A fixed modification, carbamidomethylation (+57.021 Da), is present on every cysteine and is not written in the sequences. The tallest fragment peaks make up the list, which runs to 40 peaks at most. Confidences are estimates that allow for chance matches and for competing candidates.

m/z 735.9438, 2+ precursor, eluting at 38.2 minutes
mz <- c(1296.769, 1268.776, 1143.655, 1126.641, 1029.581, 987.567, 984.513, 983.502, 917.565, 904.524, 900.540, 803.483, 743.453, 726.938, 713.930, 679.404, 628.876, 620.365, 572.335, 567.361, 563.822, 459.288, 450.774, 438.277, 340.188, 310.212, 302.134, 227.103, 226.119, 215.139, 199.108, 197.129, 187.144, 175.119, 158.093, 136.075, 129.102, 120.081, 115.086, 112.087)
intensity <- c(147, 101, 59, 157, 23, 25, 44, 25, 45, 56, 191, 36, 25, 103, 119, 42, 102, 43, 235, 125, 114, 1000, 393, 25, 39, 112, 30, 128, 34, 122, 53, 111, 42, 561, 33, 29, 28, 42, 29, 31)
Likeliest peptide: LTLPEPPRPPVVR, near certain
Elemental formula: C68H115N19O17 | Monoisotopic mass: 1469.8718 Da | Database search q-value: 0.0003 | Protein: Lipoprotein (MXAN_4966, Q1D2K1) | Organism: Myxococcus xanthus | Observed mass: 1469.873 Da | Residues the ladder does not order: P4-E5, P6-R8, P9-V12
Fragment ions:
m/z 175.119: y1
m/z 567.361: y5
m/z 917.565: y8
m/z 459.288: y8++
m/z 1143.655: y10
m/z 572.335: y10++
m/z 628.876: y11++
m/z 679.404: y12++
m/z 215.139: b2
m/z 904.524: b8
m/z 1296.769: b12
m/z 158.093: y1-NH3
m/z 803.483: y7-NH3
m/z 900.540: y8-NH3
m/z 450.774: y8-NH3++
m/z 1029.581: y9-NH3
m/z 1126.641: y10-NH3
m/z 563.822: y10-NH3++
m/z 620.365: y11-NH3++
m/z 197.129: b2-H2O
m/z 310.212: b3-H2O
m/z 187.144: a2
m/z 1268.776: a12
m/z 726.938: p-H2O++
m/z 199.108: internal-PE-CO
m/z 227.103: internal-PE
m/z 340.188: internal-LPE
m/z 112.087: immonium R-NH3

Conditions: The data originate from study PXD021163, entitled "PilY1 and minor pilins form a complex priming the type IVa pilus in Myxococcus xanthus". Species of origin: Myxococcus xanthus DK 1622. The study asks how PilY1 and four minor pilins contribute to type IVa pilus extension in Myxococcus xanthus. Label-free proteomics was used on whole-cell extracts of cells grown on CTT agar and on pull-downs of tagged PilY1.3 or PilW3 against tagged GFP controls, to find interaction partners within the pilus machine. The sample: strain: DK1622 derivative. Digestion: trypsin. Instrument of acquisition: Q Exactive.